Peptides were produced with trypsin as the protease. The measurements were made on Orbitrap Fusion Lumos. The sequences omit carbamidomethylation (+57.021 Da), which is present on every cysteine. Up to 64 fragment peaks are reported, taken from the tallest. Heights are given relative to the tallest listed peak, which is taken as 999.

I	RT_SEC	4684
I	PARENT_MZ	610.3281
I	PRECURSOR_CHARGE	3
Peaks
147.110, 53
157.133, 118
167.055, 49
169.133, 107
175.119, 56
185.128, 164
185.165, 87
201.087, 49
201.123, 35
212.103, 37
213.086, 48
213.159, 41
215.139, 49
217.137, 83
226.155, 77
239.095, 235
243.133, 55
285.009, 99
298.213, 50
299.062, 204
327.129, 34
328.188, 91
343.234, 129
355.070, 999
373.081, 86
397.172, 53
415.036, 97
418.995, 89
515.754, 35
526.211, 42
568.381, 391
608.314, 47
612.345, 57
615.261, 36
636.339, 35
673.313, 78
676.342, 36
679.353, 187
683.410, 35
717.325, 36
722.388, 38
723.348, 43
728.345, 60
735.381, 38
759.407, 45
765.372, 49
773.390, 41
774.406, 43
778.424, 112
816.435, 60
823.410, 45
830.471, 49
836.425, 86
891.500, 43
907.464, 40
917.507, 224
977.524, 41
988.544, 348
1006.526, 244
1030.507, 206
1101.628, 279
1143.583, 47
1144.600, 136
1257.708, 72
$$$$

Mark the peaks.
147.110 is y(1) | 157.133 is a(2) | 185.128 is b(2) | 343.234 is y(3) | 568.381 is y(5) | 683.410 is y(6) | 728.345 is b(7) | 823.410 is b(8)-H2O | 830.471 is y(7) | 917.507 is y(8) | 988.544 is y(9) | 1101.628 is y(10) | 1257.708 is y(12)

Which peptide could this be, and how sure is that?
  IAEEEGVIASFDPKPVK [99%]

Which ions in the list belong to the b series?
b2 and b7.

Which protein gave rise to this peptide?
Glutamine synthetase (g.12758, A0A1B6FKB6, Cuerna arida), residues 259 to 275.

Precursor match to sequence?
Theoretical m/z 610.3279; mass error +0.3 ppm.